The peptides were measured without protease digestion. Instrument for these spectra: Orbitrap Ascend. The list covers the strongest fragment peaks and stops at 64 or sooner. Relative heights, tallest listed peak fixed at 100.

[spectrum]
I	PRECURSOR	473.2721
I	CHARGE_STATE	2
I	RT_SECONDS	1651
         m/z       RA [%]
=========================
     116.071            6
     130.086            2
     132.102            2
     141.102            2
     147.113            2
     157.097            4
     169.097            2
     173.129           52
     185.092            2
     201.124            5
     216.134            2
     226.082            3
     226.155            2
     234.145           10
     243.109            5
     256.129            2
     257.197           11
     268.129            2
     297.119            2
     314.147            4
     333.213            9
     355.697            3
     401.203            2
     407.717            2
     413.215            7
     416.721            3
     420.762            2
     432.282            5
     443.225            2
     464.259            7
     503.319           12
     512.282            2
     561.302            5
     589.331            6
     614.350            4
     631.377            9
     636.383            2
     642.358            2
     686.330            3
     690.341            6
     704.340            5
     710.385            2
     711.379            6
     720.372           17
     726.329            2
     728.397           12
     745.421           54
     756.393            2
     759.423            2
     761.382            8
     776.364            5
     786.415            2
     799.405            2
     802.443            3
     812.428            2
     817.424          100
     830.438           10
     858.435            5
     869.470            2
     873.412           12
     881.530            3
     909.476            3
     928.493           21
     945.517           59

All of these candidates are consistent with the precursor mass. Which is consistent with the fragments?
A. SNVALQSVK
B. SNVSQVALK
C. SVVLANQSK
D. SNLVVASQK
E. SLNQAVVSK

Choose E, SLNQAVVSK. How many b and y ions match? 2 for A, 1 for B, 3 for C, 2 for D and 9 for E.

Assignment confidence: 99%
Fragment ions: y_1 at 147.113, y_2 at 234.145, y_3 at 333.213, y_4 at 432.282, y_5 at 503.319, y_6 at 631.377, y_7 at 745.421, b_2 at 201.124, b_4 at 443.225, y_1-NH3 at 130.086, y_2-H2O at 216.134, y_6-NH3 at 614.350, y_7-NH3 at 728.397, a_2 at 173.129, int(NQA) at 314.147, int(NQAV) at 413.215
Probable second peptide in the scan: SPAEGSERL (2+, m/z 473.24): y_1 at 132.102, b_2 at 185.092, b_3 at 256.129, y_5 at 561.302, y_6 at 690.341, y_7 at 761.382, y_8 at 858.435